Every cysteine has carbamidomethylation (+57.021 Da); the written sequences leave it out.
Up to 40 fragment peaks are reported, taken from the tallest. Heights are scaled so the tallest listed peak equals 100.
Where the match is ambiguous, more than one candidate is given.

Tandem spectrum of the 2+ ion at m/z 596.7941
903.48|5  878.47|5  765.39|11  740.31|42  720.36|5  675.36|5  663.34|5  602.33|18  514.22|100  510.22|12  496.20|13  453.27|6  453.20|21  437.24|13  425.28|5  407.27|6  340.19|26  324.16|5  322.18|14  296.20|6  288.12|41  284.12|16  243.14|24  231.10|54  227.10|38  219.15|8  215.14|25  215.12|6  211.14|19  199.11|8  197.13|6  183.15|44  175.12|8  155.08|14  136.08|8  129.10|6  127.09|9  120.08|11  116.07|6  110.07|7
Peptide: ELPIPEPEGPD (99%)
Formula: C53H81N11O20
Monoisotopic mass: 1191.5659 Da
Mass error: +6.5 ppm
Bonds covered: 6 of 10
Protein: Melanocyte protein PMEL (PMEL, P40967)
Position in protein: 430-440
Organism: Homo sapiens
Residues the ladder does not order: E1-L2, P5-E6, P7-E8, P10-D11
Annotation: 231.10 -> y2; 288.12 -> y3; 514.22 -> y5; 740.31 -> y7; 243.14 -> b2; 340.19 -> b3; 453.27 -> b4; 496.20 -> y5-H2O; 322.18 -> b3-H2O; 215.14 -> a2; 425.28 -> a4; 127.09 -> GP-CO internal; 155.08 -> GP internal; 183.15 -> LP-CO internal; 199.11 -> PE-CO internal; 211.14 -> LP internal; 227.10 -> PE internal; 284.12 -> PEG internal; 324.16 -> PEP internal; 437.24 -> PIPE internal; 453.20 -> PEPE internal; 510.22 -> PEPEG internal; 663.34 -> PIPEPE internal

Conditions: Species of origin: Homo sapiens. Fragmentation: HCD.